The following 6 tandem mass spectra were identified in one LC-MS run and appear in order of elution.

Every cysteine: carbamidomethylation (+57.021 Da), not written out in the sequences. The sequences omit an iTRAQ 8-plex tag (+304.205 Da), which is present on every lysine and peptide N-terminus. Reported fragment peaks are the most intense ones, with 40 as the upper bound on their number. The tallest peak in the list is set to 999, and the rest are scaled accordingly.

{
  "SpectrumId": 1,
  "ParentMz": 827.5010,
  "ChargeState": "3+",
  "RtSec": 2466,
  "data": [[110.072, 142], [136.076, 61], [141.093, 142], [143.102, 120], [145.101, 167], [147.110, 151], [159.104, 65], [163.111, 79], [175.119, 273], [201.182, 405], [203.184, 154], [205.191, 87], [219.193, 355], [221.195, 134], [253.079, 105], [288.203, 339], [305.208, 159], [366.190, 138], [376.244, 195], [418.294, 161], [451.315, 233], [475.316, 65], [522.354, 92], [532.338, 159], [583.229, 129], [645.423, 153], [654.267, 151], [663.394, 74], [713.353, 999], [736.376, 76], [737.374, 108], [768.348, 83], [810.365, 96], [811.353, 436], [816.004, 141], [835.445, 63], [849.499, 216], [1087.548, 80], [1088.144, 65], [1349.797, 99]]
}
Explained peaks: 451.32 (y1), 522.35 (y2), 849.50 (y5), 418.29 (b1), 532.34 (b2), 645.42 (b3), 816.00 (b9²⁺)
Matches:
1. LNIPIKEVDPTEAK with an M+1 precursor (prob. 90%)
PTMs: only the fixed ones | Order not shown by the fragments: P4-D9, P10-E12

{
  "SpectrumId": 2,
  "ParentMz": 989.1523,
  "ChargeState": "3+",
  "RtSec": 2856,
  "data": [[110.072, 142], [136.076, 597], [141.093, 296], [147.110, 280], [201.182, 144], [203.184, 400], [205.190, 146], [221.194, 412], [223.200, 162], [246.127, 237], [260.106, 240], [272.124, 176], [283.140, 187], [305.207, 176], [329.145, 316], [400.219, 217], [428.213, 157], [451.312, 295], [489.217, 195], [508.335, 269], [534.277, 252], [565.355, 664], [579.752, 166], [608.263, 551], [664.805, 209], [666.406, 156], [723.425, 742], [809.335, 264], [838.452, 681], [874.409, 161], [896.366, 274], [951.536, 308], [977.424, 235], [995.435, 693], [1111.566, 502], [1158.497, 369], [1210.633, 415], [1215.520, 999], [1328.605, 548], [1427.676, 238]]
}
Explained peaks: 451.31 (y1), 508.34 (y2), 565.36 (y3), 666.41 (y4), 723.43 (y5), 838.45 (y6), 951.54 (y7), 1111.57 (y8), 1210.63 (y9), 534.28 (b2), 809.34 (b4), 896.37 (b5), 995.44 (b6), 1158.50 (b7), 1215.52 (b8), 1328.61 (b9), 1427.68 (b10), 977.42 (b6-H2O), 260.11 (VC internal), 272.12 (VGD internal), 329.15 (VGDG internal), 136.08 (Y immonium)
Matches:
1. NDCDSVYGIVGDGVVCIDGTGGK (prob. 99%)
PTMs: only the fixed ones | Error: -2.3 ppm | Protein's organism: Penaeus vannamei | Cleavage: one end was not made by the enzyme | Order not shown by the fragments: N1-D2, C3-D4, G11-V14

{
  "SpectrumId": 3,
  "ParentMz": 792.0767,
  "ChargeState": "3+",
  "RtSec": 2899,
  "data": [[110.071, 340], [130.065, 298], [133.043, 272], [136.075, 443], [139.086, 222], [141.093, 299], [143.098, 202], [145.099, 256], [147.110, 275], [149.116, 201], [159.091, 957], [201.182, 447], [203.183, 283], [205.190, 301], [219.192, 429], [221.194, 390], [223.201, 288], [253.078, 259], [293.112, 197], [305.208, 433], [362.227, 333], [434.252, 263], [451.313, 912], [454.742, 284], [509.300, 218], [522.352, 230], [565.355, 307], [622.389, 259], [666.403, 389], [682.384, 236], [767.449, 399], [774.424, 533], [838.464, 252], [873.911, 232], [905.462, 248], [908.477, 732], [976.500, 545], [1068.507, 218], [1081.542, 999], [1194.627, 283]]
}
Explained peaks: 451.31 (y1), 565.36 (y2), 666.40 (y3), 767.45 (y4), 362.23 (b1), 774.42 (b5), 905.46 (b6), 976.50 (b7), 159.09 (W immonium), 305.21 (cleaved tag)
Matches:
1. GPLSDMAIDDTWTTNK with an M+1 precursor (prob. 99%)
PTMs: only the fixed ones | Protein's organism: Penaeus vannamei | Order not shown by the fragments: P2-D5, I8-W12

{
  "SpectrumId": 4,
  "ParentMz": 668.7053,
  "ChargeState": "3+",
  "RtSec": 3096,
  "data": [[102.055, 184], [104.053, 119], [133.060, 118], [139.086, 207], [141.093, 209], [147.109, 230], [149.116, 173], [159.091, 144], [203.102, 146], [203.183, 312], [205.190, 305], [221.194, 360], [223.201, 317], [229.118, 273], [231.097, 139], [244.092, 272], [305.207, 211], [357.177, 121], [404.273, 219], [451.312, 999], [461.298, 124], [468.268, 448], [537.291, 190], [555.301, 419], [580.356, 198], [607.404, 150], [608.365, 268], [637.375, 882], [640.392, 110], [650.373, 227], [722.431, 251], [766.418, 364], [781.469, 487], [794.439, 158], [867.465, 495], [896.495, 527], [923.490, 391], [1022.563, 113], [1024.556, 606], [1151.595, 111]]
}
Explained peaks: 451.31 (y1), 580.36 (y2), 637.38 (y3), 766.42 (y4), 867.47 (y5), 468.27 (b1), 555.30 (b2), 781.47 (b4), 896.50 (b5), 1024.56 (b6), 537.29 (b2-H2O), 650.37 (b3-H2O), 640.39 (a3), 203.10 (TE-CO internal), 229.12 (LD internal), 231.10 (TE internal), 244.09 (DQ internal), 102.06 (E immonium)
Matches:
1. YSILDQLTEGEK (prob. 99%)
PTMs: only the fixed ones | Error: -4.8 ppm | Protein's organism: Penaeus vannamei | Cleavage: one end was not made by the enzyme | Order not shown by the fragments: none

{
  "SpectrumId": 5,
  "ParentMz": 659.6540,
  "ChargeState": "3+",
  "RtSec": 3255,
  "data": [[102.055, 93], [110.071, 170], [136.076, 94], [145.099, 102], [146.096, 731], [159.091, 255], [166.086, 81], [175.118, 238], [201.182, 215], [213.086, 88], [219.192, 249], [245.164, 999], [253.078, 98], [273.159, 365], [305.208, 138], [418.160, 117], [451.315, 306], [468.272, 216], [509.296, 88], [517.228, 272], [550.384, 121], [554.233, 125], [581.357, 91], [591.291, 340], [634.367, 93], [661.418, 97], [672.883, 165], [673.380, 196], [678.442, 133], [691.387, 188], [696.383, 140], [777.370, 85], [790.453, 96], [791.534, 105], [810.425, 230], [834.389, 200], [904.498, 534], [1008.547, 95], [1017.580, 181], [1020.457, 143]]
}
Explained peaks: 175.12 (y1), 591.29 (y5), 777.37 (y6), 834.39 (y7), 1020.46 (y9), 468.27 (b1), 581.36 (b2), 696.38 (b3), 810.43 (b4), 102.06 (E immonium), 136.08 (Y immonium), 159.09 (W immonium)
Matches:
1. YLN[Deamidated]NFGEGWGMIDR (prob. 98%)
PTMs: deamidation on N3 | Error: -0.2 ppm | Order not shown by the fragments: G6-E7, G10-D13

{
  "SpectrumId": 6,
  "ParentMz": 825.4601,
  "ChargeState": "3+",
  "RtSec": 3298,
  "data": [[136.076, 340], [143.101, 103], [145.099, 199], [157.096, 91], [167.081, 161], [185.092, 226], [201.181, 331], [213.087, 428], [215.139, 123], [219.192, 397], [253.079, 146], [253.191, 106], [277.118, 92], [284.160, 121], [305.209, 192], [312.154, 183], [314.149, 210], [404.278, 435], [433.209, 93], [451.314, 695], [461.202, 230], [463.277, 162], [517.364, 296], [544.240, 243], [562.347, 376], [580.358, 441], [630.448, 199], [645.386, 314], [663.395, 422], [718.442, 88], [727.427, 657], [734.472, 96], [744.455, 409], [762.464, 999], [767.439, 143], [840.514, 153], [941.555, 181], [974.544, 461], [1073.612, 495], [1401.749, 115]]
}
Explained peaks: 451.31 (y1), 580.36 (y2), 727.43 (y3), 840.51 (y4), 941.56 (y5), 1401.75 (y9), 463.28 (b2), 562.35 (b3), 663.40 (b4), 762.46 (b5), 974.54 (b7), 1073.61 (b8), 645.39 (b4-H2O), 744.46 (b5-H2O), 734.47 (a5), 157.10 (PS-CO internal), 167.08 (PS-H2O internal), 185.09 (PS internal), 213.09 (PD internal), 215.14 (TL internal), 277.12 (FE internal), 284.16 (VPS internal), 312.15 (VPD internal), 461.20 (PSFE internal), 305.21 (cleaved tag)
Matches:
1. SAVTVPDVPSFETLFEK (prob. 99%)
PTMs: only the fixed ones | Error: +0.8 ppm | Cleavage: one end was not made by the enzyme | Order not shown by the fragments: S1-A2, P6-D7, P9-E12

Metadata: Taxon: Penaeus vannamei. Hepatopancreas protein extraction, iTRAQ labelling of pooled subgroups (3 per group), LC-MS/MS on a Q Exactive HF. Conditions of this sample: material: hepatopancreas; treatment: white spot syndrome virus infection; time: 12 h post infection. Proteolytic enzyme: trypsin. Data acquired on Q Exactive HF.